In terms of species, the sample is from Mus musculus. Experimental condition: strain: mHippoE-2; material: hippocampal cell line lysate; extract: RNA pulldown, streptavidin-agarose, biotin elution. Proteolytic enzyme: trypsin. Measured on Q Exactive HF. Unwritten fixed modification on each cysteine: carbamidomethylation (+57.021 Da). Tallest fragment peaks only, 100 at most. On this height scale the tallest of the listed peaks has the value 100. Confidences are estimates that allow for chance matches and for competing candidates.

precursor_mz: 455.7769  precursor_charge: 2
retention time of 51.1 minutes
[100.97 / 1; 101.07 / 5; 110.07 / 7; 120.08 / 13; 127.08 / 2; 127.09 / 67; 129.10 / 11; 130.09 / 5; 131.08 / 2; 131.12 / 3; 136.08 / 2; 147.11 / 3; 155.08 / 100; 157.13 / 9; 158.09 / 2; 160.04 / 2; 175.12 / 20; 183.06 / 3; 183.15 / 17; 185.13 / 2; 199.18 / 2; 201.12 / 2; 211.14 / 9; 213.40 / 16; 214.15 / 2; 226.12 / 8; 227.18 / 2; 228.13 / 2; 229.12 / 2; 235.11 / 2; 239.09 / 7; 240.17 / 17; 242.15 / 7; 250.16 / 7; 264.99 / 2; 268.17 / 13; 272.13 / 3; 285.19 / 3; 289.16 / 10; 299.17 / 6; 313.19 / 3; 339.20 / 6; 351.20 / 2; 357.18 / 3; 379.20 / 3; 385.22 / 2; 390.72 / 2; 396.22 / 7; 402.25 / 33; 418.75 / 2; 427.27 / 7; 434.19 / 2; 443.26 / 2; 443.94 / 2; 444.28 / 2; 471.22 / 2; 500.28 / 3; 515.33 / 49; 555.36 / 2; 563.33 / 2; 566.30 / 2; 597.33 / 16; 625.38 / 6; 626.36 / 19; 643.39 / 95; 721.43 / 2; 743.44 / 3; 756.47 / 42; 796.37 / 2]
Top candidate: GPIQILNR
Certainty: confident
Mods: none
Formula: C40H71N13O11
Calculated monoisotopic mass: 909.5396 Da
Precursor mass error: -0.4 ppm
Share of listed intensity explained: 77%
Bond coverage: 7 of 7
From protein: DNA-directed RNA polymerase II subunit RPB2 (Polr2b, Q8CFI7)
Location: 1065-1072
Organism: Mus musculus
Neutral mass: 909.539 Da
Order not shown by the fragments: none
Fragment annotation: 101.07 (imm. Q); 127.09 (a2); 155.08 (b2); 158.09 (y1-NH3); 175.12 (y1); 183.15 (internal PI-CO); 199.18 (internal IL-CO); 211.14 (internal PI); 214.15 (internal IQ-CO); 227.18 (internal IL); 228.13 (internal LN); 240.17 (a3); 242.15 (internal IQ); 250.16 (b3-H2O); 268.17 (b3); 272.13 (y2-NH3); 289.16 (y2); 339.20 (internal PIQ); 379.20 (b4-NH3); 385.22 (y3-NH3); 396.22 (b4); 402.25 (y3); 418.75 (y7-NH3++); 427.27 (y7++); 515.33 (y4); 626.36 (y5-NH3); 643.39 (y5); 756.47 (y6)